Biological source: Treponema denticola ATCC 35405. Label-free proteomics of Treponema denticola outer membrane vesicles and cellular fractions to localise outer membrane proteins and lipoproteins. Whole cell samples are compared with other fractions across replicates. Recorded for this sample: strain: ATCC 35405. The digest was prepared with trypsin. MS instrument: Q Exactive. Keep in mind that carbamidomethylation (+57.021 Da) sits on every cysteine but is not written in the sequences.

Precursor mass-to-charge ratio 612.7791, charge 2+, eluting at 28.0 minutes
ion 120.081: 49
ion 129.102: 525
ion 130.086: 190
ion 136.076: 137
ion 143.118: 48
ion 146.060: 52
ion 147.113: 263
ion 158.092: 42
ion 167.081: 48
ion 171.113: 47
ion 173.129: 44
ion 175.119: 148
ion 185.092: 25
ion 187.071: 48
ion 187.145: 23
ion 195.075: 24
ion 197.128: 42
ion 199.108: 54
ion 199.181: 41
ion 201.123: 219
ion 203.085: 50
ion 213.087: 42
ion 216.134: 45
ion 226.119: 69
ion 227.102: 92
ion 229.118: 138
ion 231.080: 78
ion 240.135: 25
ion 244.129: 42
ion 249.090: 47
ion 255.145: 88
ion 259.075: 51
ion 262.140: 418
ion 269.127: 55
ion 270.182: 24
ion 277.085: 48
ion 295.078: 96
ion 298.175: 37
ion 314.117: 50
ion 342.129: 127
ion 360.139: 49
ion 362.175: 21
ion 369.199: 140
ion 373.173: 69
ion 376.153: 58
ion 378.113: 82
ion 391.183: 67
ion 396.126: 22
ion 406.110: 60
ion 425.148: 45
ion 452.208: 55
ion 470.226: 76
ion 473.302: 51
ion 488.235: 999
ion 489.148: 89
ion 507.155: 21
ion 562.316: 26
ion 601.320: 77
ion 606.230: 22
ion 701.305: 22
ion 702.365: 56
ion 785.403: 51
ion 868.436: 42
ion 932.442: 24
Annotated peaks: y1 +K at 147.113, y2 +D at 262.140, y3 +E at 391.183, y4 +P at 488.235, y5 +I at 601.320, y6 +T at 702.365, b2 +VE at 229.118, b3 +M(+15.99) at 376.153, y1-H2O at 129.102, y1-NH3 at 130.086, y2-H2O at 244.129, y3-H2O at 373.173, y4-H2O at 470.226, y7-CH4SO at 785.403, y8-CH4SO at 932.442, b5-H2O at 606.230, a2 at 201.123, internal-PE-CO at 199.108, internal-PE at 227.102, internal-M(+15.99)T-H2O at 231.080, internal-M(+15.99)T at 249.090, internal-EM(+15.99)-H2O at 259.075, internal-EM(+15.99) at 277.085, internal-M(+15.99)M(+15.99) at 295.078, internal-PED at 342.129, internal-M(+15.99)TI at 362.175, internal-M(+15.99)M(+15.99)T-H2O at 378.113, internal-M(+15.99)M(+15.99)T at 396.126
Peptide candidates: {"VEM(+15.99)M(+15.99)TIPEDK": "99%"}
Precursor mass error: +1.9 ppm
Matched intensity: 68%
Backbone bonds with an ion: 8 of 9
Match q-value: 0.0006
Protein's organism: Treponema denticola
Precursor neutral mass: 1223.544 Da